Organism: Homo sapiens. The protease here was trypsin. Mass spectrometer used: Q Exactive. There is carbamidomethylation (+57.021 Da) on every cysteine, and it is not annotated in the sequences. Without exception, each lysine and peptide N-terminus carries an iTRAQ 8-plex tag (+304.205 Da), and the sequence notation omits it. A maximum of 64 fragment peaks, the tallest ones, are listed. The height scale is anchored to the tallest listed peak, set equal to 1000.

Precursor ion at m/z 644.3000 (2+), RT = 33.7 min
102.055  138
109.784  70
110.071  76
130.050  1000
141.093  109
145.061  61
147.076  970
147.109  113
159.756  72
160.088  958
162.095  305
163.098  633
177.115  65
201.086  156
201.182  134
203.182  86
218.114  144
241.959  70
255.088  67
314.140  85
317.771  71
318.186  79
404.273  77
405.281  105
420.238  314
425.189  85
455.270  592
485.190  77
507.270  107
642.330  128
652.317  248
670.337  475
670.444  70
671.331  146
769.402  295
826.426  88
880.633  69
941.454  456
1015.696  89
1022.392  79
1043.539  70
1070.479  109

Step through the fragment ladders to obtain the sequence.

The precursor ion (m/z 644.3000, charge 2+) has a neutral mass of 1286.585 Da.

Start at 1.007 (a proton) and follow the b series from the N-terminus:
b1 420.238: +419.231 = D with the terminal +304.21
b2 507.270: +87.032 = S
b3 670.337: +163.067 = Y
b4 769.402: +99.065 = V
b5 826.426: +57.024 = G
b6 941.454: +115.028 = D
b7 1070.479: +129.025 = E
Interval from the last b ion to the full peptide (MH+ less H2O): 199.10 = a gap consistent with A + Q

Sequence with mass gaps: DSYVGDE{199.10}.

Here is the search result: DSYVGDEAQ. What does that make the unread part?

199.10 Da is AQ, whose residues add up to 199.096.
Calculated mass 1286.593 Da; observed 1286.585 Da.

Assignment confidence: high
Labelled peaks: 102.055 (immonium E); 130.050 (y1-NH3); 147.076 (y1); 201.086 (y2-NH3); 218.114 (y2); 420.238 (b1); 507.270 (b2); 642.330 (a3); 652.317 (b3-H2O); 670.337 (b3); 769.402 (b4); 826.426 (b5); 941.454 (b6); 1070.479 (b7)